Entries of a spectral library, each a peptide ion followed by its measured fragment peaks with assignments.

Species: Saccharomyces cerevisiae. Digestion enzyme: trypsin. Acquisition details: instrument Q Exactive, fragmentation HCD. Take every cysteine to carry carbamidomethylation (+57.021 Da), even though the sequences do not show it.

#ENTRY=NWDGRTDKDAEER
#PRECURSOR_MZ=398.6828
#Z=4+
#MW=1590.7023
m/z (Th),Intensity [%],Ion
120.08,20,
129.05,7,
129.10,100,
130.06,42,
130.09,19,
136.08,6,
141.10,6,
147.11,14,
155.08,5,
158.06,4,
158.09,6,y1-NH3
159.08,17,
159.09,17,W immonium
169.08,27,
169.10,6,
170.06,26,
171.08,15,
171.09,9,
175.01,19,
175.12,44,y1
183.11,13,
195.11,6,
197.07,5,
197.13,80,
198.12,4,
199.07,5,
199.09,23,
199.11,9,
200.14,6,
208.14,4,
209.09,5,
211.11,9,
216.13,18,
225.06,23,
226.12,15,
226.15,14,
228.13,6,
234.14,6,
239.08,19,
244.16,8,
253.17,5,
254.16,4,
255.19,5,
256.11,5,
268.20,24,
270.19,4,
272.17,5,
273.13,6,a2
285.65,88,
296.20,8,
298.92,5,
304.16,63,y2
306.14,4,
310.10,27,
312.69,5,
328.16,7,
338.09,18,
352.14,5,
369.18,20,
372.92,5,
382.10,5,
382.25,4,
385.92,16,
387.52,5,
390.17,6,
390.42,8,
392.86,32,y10+++
394.68,15,
406.15,9,
415.19,7,y3-H2O
421.13,5,
421.19,4,
430.20,15,internal-DGRT
431.20,23,y11+++
433.20,35,y3
439.86,26,
473.25,35,
475.71,5,
486.23,6,y4-H2O
504.24,65,y4
513.35,19,
529.31,6,
535.17,6,
537.29,9,
545.23,14,
546.25,5,
553.18,5,
557.31,14,
570.21,8,
570.30,58,
588.78,15,y10++
594.78,5,
619.27,42,y5
646.29,7,y11++
672.33,7,
698.32,4,
726.31,5,
747.36,7,y6
796.01,5,
852.38,5,
//
P(correct): 0.99

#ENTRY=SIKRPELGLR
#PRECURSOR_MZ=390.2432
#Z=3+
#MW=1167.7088
m/z (Th),Intensity [%],Ion
120.08,8,
128.11,3,
129.10,5,
136.08,4,
143.12,1,
149.02,100,
157.11,1,y1-H2O
158.09,2,y1-NH3
167.03,14,
173.13,38,a2
175.12,11,y1
185.10,2,
201.12,1,b2
207.11,2,
209.13,1,
227.10,2,internal-PE
268.18,4,
271.18,1,y2-NH3
274.12,1,
285.20,3,internal-KR
288.20,1,y2
340.20,2,
345.22,3,y3
361.23,2,y9+++
387.20,3,
420.75,7,y7++
458.31,5,y4
476.29,5,y8-NH3++
484.80,48,y8++
511.30,2,internal-KRPE
541.34,5,y9++
543.29,2,
561.26,4,
587.35,1,y5
624.38,1,
630.32,2,
681.40,1,
684.40,13,y6
766.49,2,
794.48,2,
812.51,1,
//
P(correct): 0.99